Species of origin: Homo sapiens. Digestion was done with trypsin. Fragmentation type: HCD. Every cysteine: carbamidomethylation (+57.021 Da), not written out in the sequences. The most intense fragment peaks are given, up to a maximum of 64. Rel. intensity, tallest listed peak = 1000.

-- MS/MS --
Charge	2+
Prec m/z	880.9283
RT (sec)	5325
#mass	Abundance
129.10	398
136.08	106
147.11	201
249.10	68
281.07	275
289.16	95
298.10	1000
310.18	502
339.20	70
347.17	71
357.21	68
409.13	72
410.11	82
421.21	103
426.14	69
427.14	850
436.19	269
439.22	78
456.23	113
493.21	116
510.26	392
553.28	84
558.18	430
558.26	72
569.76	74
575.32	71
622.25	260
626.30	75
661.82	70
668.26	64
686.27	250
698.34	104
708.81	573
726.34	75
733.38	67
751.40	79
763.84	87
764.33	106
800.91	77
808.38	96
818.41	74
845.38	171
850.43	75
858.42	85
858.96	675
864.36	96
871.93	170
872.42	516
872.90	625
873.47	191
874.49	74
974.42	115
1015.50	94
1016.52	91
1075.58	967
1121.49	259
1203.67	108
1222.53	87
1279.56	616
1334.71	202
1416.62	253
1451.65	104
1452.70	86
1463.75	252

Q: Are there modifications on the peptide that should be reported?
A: None to report.

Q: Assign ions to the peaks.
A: {"129.10": "y1-18", "136.08": "imm(Y)", "147.11": "y1", "298.10": "b2", "310.18": "y2", "409.13": "b3-18", "421.21": "y3-18", "427.14": "b3", "439.22": "y3", "510.26": "y4", "558.18": "b4", "569.76": "b10^2", "626.30": "b11^2", "661.82": "b12^2", "668.26": "b5-18", "686.27": "b5", "726.34": "b13^2", "733.38": "y7-18", "751.40": "y7", "800.91": "y14^2", "871.93": "p-18^2", "872.42": "p-17^2", "1075.58": "y10", "1121.49": "b10-17", "1203.67": "y11", "1334.71": "y12", "1451.65": "b13", "1463.75": "y13"}

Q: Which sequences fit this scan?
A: CHEMKPNLGAIAEYK
Certainty: firm

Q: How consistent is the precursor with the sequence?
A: The calculated m/z is 880.9266, so the error is +2.0 ppm.

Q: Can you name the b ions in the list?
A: b2, b3, b4, b5, b10, b11, b12 and b13.

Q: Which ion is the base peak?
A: The ion observed at m/z 298.10 is b2. It represents the first 2 residues (CH), charge 1+.

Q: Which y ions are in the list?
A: y1, y2, y3, y4, y7, y10, y11, y12, y13 and y14.